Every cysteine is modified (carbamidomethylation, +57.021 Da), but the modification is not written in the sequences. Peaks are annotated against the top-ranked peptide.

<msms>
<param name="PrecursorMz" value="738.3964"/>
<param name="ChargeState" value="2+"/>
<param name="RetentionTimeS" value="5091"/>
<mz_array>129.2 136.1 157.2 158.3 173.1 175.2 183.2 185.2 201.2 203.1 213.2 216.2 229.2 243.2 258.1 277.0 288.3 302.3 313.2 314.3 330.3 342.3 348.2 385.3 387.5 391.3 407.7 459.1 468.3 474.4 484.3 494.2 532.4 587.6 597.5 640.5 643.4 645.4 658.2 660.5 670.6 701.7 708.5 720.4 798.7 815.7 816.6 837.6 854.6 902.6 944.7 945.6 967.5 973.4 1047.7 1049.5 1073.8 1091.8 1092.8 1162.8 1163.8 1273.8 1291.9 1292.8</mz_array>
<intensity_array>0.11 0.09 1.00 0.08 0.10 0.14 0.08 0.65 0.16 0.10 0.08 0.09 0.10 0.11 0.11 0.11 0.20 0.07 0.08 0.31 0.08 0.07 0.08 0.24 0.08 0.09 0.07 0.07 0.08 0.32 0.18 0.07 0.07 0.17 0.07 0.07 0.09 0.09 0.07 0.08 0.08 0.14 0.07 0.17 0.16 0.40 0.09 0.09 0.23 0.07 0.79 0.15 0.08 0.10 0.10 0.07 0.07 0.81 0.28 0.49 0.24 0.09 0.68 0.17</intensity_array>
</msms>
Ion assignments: a2 at 157.2 | y9 at 1091.8 | y8 at 944.7 | y11 at 1291.9 | b2 at 185.2 | y10 at 1162.8 | y7 at 815.7 | y4 at 474.4 | b3 at 314.3 | y9 isotope at 1092.8 | b4 at 385.3 | y10 isotope at 1163.8 | y2 at 288.3 | y5 at 587.6 | y11 isotope at 1292.8 | y7-NH3 at 798.7 | y8 isotope at 945.6 | y1 at 175.2 | y6 at 701.7 | y7 isotope at 816.6 | b6-H2O at 643.4 | y11-H2O or a12 at 1273.8 | y3 at 387.5 | b5 at 532.4 | y9-H2O at 1073.8
Proposed peptide: AIEAFENNLSVLR
ID confidence: 0.99
Close rivals: nothing close
Modifications: none; Formula: C65H106N18O21; Calculated mass: 1474.7780 Da; Share of listed intensity explained: 68%; Bond coverage: 11 of 12; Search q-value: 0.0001; Protein match: Ribosome-recycling factor (frr, Q9RU82); Protein positions: 18-30

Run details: Peptides were produced with trypsin as the protease. Acquired with HCD fragmentation. Fragment tolerance: 0.5 m/z.